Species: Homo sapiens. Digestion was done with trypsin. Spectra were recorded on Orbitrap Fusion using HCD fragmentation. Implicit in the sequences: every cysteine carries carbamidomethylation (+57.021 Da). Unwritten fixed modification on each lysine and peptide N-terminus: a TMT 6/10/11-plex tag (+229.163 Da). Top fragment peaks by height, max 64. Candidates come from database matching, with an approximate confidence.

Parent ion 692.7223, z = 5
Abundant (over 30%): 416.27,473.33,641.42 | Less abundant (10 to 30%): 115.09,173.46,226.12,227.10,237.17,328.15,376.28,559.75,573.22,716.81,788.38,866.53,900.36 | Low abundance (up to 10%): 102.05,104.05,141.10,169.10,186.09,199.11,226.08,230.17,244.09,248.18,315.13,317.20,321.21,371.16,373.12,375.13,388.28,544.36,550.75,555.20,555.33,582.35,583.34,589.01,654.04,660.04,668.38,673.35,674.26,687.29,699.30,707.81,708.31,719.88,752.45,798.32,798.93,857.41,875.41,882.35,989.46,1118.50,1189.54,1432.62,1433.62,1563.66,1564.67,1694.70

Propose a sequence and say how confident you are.
SVPCDSNEANEMMPETPTGDSDPQPAPK - near certain

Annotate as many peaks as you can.
102.05: imm E
104.05: imm M
141.10: int PA-CO
169.10: int PA
186.09: int AN
199.11: int TP
226.08: int NE-H2O
226.12: int PQ
227.10: int PE
230.17: tag ion
237.17: y2++
244.09: int NE
315.13: int NEA
317.20: b1
321.21: y4++
328.15: int PET
371.16: int PTGD
373.12: int PCD
375.13: int NEM
376.28: y1
388.28: a2
416.27: b2
473.33: y2
544.36: y3
573.22: int PTGDSD
641.42: y4
673.35: b4
719.88: y12++
752.45: y5-NH3
788.38: b5
857.41: b6-H2O
866.53: y6
875.41: b6
989.46: b7
1118.50: b8
1189.54: b9
1432.62: b11
1433.62: b11 isotope
1563.66: b12
1564.67: b12 isotope
1694.70: b13

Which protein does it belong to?
Sperm protein associated with the nucleus on the X chromosome A (SPANXA1, Q9NS26), residues 13 to 40.